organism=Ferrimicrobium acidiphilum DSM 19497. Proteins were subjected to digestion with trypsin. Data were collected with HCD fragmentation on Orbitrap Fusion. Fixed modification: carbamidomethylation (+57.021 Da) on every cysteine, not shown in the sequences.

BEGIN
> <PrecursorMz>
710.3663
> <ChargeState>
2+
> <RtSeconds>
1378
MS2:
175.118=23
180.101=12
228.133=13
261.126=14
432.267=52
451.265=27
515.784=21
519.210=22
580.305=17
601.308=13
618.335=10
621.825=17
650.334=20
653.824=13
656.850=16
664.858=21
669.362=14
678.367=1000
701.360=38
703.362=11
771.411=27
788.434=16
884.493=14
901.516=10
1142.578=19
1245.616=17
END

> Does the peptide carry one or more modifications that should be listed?
Modified: yes (oxidation on M2).

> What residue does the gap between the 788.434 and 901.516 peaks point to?
Gap: 113.082 | Match: leucine or isoleucine (L/I) | Residue mass: 113.084

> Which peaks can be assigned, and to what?
175.118 y1, 261.126 b2, 432.267 y3, 451.265 y8++, 515.784 y9++, 519.210 b4, 580.305 y10++, 601.308 y5-NH3, 618.335 y5, 621.825 y11-CH4SO++, 653.824 y11++, 678.367 prec-CH4SO++, 701.360 prec-H2O++, 771.411 y7-NH3, 788.434 y7, 884.493 y8-NH3, 901.516 y8, 1142.578 y10-NH3, 1245.616 b11

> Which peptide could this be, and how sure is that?
1. IM[+15.9949]EEIGIADTRR 0.99

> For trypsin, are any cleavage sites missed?
After R11; 1 in total.

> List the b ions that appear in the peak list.
b2, b4 and b11.